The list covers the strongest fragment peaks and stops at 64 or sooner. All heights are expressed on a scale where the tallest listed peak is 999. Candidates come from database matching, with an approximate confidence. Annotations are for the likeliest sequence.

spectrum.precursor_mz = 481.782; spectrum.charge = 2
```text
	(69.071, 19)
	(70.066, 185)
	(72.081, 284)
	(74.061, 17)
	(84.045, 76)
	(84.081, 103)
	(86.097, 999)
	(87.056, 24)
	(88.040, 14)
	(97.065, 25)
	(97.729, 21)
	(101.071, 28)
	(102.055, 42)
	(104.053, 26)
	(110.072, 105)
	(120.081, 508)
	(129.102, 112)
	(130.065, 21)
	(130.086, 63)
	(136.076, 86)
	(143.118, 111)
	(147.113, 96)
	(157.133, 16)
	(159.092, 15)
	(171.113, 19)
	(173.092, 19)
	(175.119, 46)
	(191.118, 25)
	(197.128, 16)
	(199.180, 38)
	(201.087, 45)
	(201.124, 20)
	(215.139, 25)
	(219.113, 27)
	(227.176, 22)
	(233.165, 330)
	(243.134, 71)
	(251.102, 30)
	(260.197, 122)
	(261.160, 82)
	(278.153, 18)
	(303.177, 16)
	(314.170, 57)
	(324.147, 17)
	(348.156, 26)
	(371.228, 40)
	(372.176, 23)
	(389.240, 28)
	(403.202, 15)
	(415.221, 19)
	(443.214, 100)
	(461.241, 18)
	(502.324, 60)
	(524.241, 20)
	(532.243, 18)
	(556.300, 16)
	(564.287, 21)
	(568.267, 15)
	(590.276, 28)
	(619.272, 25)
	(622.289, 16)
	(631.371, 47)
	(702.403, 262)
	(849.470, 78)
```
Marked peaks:
147.113,y1
260.197,y2
389.240,y3
502.324,y4
631.371,y5
702.403,y6
849.470,y7
261.160,b2
461.241,b4
129.102,y1-H2O
130.086,y1-NH3
371.228,y3-H2O
233.165,a2
173.092,internal-AE-CO
191.118,internal-FA-CO
201.087,internal-AE
215.139,internal-EL-CO
219.113,internal-FA
243.134,internal-EL
314.170,internal-AEL
348.156,internal-FAE
372.176,internal-ELE
443.214,internal-AELE
84.045,imm E-H2O
84.081,imm K-NH3
86.097,imm L/I
102.055,imm E
120.081,imm F
Possible sequences:
  LFAELEIK (prob. 0.99)
Chemical formula: C46H75N9O13 | Backbone bonds with an ion: 7 of 7 | Measured neutral mass: 961.549 Da | Residues the ladder does not order: none

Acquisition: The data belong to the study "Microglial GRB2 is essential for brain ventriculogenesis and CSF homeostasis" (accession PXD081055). Organism of origin: Mus musculus. Sample conditions: material: whole brain; genotype: microglia-specific Grb2 knockout (Cx3cr1-Cre Grb2 fl/fl); health: hydrocephalus. Proteins were digested with trypsin. Precursors were fragmented using HCD; instrument: Q Exactive Plus.